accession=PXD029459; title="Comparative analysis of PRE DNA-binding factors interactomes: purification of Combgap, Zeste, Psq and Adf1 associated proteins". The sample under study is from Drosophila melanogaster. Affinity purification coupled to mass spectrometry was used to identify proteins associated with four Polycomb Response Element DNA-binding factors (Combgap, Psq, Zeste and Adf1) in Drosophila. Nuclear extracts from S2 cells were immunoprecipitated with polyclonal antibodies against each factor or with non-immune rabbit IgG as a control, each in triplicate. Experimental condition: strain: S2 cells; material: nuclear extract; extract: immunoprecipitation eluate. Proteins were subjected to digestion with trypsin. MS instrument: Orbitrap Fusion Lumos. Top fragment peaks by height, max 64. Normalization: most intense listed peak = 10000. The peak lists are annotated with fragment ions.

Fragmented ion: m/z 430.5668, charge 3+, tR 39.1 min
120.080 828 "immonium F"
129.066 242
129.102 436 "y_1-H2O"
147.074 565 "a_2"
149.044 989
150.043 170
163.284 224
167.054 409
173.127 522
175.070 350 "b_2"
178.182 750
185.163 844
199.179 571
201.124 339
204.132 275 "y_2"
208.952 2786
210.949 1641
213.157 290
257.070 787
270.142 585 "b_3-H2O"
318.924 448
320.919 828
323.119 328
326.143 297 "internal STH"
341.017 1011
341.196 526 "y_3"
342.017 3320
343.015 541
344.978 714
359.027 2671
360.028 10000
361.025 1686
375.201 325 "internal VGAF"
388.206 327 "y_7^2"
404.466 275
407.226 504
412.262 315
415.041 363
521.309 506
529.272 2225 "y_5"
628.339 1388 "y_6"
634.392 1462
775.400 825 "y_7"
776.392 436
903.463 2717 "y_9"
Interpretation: SSLVGAFVSTHGK
Estimated probability: 99%
Modifications: none | Formula: C57H92N16O18 | Calculated monoisotopic mass: 1288.6776 Da | Share of listed intensity explained: 24% | Bond coverage: 7 of 12 | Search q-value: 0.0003 | Observed mass: 1288.679 Da